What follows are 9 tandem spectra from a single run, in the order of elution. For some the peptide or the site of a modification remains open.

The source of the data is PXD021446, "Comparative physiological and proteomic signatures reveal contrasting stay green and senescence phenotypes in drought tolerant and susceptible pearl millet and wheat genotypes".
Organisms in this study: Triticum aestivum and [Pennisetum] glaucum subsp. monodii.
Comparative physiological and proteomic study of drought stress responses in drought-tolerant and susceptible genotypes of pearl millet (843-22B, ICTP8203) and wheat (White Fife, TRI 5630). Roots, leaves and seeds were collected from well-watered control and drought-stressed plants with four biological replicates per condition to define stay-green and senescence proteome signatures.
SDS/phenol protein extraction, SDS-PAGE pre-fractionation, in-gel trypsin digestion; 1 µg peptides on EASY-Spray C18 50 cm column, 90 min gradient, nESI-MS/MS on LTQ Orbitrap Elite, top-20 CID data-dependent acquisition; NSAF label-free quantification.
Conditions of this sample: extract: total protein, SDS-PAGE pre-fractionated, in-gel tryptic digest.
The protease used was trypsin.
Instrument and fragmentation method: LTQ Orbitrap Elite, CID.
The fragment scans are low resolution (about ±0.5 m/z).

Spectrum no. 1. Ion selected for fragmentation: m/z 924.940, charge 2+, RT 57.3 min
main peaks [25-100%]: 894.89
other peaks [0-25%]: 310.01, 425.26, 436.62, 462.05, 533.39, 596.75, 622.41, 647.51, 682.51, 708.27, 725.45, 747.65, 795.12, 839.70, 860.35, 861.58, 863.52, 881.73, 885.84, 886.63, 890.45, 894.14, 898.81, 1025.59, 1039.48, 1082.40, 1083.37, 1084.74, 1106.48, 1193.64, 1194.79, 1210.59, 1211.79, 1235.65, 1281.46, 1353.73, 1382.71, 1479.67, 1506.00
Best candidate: QPIGTAAQGGGADEK[+43.0058]DYK
Probability correct: 85%
Close rivals: none of these (15%)
Marked peaks: y3 (425.26), b7-NH3 (622.41), y5-NH3 (708.27), y5 (725.45), b10-H2O (863.52), y9 (1025.59), y10 (1082.40), y10 isotope (1083.37), b13-H2O (1106.48), y11-NH3 (1193.64), y11-NH3 isotope (1194.79), y11 (1210.59), b14-H2O (1235.65)

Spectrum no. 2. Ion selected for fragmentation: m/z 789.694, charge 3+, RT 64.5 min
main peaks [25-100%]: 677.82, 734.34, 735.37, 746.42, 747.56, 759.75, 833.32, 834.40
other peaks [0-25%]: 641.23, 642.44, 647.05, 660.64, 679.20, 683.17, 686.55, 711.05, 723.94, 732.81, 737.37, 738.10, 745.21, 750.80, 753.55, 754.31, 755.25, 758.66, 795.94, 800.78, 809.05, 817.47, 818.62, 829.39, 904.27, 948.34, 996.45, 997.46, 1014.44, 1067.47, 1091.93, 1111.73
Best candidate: HTGVM[+15.9949]VGMGQK[+43.0058]DAYVGDEAQSK
Probability correct: 30%
Close rivals: HTGVMVGM[+15.9949]GQK[+43.0058]DAYVGDEAQSK (10%); none of these (60%)
The doubt is over which residue is modified.
Marked peaks, assuming the first: b6 (641.23), b13 2+ (686.55), y7 (734.34), y7 isotope (735.37), b15 2+ (817.47), b8 (829.39), y8 (833.32), y8 isotope (834.40), y9 (996.45), b10 (1014.44), y10 or b20 2+ (1067.47)

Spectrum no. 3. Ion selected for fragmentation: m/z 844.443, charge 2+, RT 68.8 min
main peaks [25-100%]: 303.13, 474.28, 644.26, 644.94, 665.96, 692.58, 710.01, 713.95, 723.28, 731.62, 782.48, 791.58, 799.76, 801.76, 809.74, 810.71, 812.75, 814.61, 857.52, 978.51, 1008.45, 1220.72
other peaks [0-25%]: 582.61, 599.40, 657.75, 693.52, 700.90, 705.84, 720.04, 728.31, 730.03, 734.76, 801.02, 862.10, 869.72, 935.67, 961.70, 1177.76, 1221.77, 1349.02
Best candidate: LLIQNQDEM[+15.9949]IK[+43.0058]AGR
Probability correct: 90%
Marked peaks: y3 (303.13), y4 (474.28), y12 2+ (731.62), y8 (978.51), y10 (1220.72), y10 isotope (1221.77)

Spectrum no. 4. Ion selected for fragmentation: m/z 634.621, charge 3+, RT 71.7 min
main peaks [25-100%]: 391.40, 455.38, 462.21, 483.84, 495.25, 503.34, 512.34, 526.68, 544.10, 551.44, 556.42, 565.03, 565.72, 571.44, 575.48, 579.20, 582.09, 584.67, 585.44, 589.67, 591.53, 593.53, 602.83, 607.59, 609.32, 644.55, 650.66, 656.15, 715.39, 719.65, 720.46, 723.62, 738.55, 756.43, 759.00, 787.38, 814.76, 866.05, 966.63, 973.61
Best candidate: GNGTGGESIYGEK[+43.0058]FADEK
Probability correct: 35%
Close rivals: none of these (65%)
Marked peaks: y3 (391.40), y4 (462.21), y8 2+ (483.84), y9 2+ (565.72), y5 (609.32), b15 2+ (756.43), y16 2+ (866.05), y8 (966.63)

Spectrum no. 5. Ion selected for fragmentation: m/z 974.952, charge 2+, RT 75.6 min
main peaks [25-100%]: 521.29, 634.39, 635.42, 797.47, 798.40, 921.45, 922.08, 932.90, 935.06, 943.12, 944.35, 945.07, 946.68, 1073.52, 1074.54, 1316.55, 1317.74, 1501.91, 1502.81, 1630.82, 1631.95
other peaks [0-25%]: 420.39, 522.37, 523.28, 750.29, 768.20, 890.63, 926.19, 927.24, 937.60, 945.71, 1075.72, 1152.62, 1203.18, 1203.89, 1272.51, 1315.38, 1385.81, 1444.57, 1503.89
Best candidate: M[+15.9949]K[+43.0058]EGQNEIYYITGESK
Probability correct: 70%
Close rivals: [+43.0058]-M[+15.9949]KEGQNEIYYITGESK (20%)
The doubt is over which residue is modified.
Marked peaks, assuming the first: y4 (420.39), y5 (521.29), y5 isotope (522.37), y6 (634.39), y7 (797.47), y7 isotope (798.40), y9 (1073.52), b9 (1152.62), y11 (1316.55), y12 (1444.57), y13 (1501.91), y14 (1630.82), y14 isotope (1631.95)

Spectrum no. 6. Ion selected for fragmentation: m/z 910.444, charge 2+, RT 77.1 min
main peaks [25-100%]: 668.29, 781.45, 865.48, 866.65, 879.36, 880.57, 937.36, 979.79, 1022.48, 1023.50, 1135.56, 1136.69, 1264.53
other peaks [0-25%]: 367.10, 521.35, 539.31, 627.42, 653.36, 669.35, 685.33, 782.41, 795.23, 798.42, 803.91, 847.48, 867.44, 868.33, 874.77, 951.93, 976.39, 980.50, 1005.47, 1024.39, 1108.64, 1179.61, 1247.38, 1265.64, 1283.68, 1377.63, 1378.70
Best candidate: no confident match

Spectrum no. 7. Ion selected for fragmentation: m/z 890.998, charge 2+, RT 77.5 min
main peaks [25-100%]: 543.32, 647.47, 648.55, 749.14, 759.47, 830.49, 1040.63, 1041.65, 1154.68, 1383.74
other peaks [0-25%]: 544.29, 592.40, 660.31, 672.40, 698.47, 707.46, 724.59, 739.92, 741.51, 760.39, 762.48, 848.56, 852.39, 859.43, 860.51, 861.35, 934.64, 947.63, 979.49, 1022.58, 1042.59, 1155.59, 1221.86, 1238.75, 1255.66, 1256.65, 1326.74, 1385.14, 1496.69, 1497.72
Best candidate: K[+43.0058]IIGATNPLASEPGTIR
Probability correct: 85%
Close rivals: [+43.0058]-KIIGATNPLASEPGTIR (5%)
The doubt is over which residue is modified.
Marked peaks, assuming the first: y5 (543.32), y5 isotope (544.29), y6 (672.40), y15-H2O 2+ (739.92), y15 2+ (749.14), y7 (759.47), y7 isotope (760.39), y8 (830.49), b9-NH3 (934.64), b10 (1022.58), y10 (1040.63), y10 isotope (1041.65), y11 (1154.68), y11 isotope (1155.59), b12 (1238.75), y12 (1255.66), y12 isotope (1256.65), y13 (1326.74), y14 (1383.74), y15 (1496.69), y15 isotope (1497.72)

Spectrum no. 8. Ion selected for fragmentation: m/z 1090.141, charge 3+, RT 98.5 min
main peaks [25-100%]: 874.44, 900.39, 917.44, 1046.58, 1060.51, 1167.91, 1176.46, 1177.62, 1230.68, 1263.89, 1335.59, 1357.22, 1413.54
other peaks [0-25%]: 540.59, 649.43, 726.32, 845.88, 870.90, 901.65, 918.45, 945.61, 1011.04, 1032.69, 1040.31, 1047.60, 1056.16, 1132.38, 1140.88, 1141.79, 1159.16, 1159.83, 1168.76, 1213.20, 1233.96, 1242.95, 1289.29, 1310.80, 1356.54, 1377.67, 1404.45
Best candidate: unidentified

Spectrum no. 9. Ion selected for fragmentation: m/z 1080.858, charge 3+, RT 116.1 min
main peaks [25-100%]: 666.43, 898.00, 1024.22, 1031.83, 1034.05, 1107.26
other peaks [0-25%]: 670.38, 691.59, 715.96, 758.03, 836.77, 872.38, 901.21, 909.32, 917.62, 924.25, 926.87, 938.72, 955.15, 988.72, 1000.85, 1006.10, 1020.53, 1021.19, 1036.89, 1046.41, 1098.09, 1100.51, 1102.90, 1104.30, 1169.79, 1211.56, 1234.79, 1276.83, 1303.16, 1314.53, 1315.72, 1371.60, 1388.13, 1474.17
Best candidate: VALQSDDVELVAVNDPFITTEYMTYMFK with an M+1 precursor
Probability correct: 40%
Close rivals: VALQSDDVELVAVN[+0.9840]DPFITTEYMTYMFK (20%); none of these (40%)
Either deamidation, or the instrument picked a heavier isotope.
Marked peaks, assuming the first: b17-H2O 2+ (898.00), y16 2+ (1000.85), b11 (1169.79), y10 (1314.53), y23 2+ (1371.60), b26 2+ (1474.17)